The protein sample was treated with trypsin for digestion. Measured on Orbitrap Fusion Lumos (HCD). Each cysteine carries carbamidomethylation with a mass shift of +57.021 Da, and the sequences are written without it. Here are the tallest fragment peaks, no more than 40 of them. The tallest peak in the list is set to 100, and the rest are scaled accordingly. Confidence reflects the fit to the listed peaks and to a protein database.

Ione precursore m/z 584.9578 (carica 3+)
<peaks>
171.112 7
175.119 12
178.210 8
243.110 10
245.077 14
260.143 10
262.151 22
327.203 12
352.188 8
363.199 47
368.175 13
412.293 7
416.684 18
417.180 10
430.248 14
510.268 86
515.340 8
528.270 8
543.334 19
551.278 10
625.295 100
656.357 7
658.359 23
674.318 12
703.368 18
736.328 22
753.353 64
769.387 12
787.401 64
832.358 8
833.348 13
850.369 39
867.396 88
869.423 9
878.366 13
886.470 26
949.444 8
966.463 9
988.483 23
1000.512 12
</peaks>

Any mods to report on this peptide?
Negative.

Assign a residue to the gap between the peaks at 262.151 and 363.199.
The difference is 101.048, which corresponds to threonine (T), residue mass 101.048.

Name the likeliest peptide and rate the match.
MKGLIDEVNQDFTSR
Reliability: 99%

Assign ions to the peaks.
175.119 (y1); 262.151 (y2); 363.199 (y3); 510.268 (y4); 625.295 (y5); 753.353 (y6); 867.396 (y7); 966.463 (y8); 260.143 (b2); 430.248 (b4); 543.334 (b5); 658.359 (b6); 787.401 (b7); 886.470 (b8); 1000.512 (b9); 736.328 (y6-NH3); 368.175 (y6-H2O 2+); 850.369 (y7-NH3); 949.444 (y8-NH3); 769.387 (b7-H2O); 515.340 (a5); 171.112 (internal-GL); 243.110 (internal-NQ); 245.077 (internal-DE); 412.293 (internal-KGLI)